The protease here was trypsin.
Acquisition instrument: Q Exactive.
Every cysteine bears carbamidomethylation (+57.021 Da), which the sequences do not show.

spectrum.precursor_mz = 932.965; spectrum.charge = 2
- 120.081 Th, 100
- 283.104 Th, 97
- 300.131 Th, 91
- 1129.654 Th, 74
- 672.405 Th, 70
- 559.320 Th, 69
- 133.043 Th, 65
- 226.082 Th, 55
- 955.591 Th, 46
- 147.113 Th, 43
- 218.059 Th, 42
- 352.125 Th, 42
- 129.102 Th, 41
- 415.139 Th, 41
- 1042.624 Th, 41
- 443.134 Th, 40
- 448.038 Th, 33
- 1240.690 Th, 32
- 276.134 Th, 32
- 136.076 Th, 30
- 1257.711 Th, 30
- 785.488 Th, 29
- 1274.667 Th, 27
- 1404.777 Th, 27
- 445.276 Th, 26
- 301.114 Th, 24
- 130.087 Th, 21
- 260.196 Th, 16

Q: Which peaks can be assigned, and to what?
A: 147.113 = y1+ | 260.196 = y2+ | 445.276 = y4+ | 559.320 = y5+ | 672.405 = y6+ | 785.488 = y7+ | 955.591 = y9+ | 1042.624 = y10+ | 1129.654 = y11+ | 1257.711 = y12+ | 1404.777 = y13+ | 301.114 = b3+ | 129.102 = y1-H2O+ | 130.087 = y1-NH3+ | 1240.690 = y12-NH3+ | 226.082 = b2-H2O+ | 283.104 = b3-H2O+ | 443.134 = b4-H2O+ | 218.059 = int GC | 276.134 = int FQ | 300.131 = int NNA | 120.081 = immonium F | 133.043 = immonium C(cam)

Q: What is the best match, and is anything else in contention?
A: ENGCFQSSGLLLNNAIK - 0.99

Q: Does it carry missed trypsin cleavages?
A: None were missed.

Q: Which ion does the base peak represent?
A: Ion immonium F is the peak at m/z 120.081: the immonium ion of phenylalanine.

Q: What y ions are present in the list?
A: y1, y2, y4, y5, y6, y7, y9, y10, y11, y12 and y13.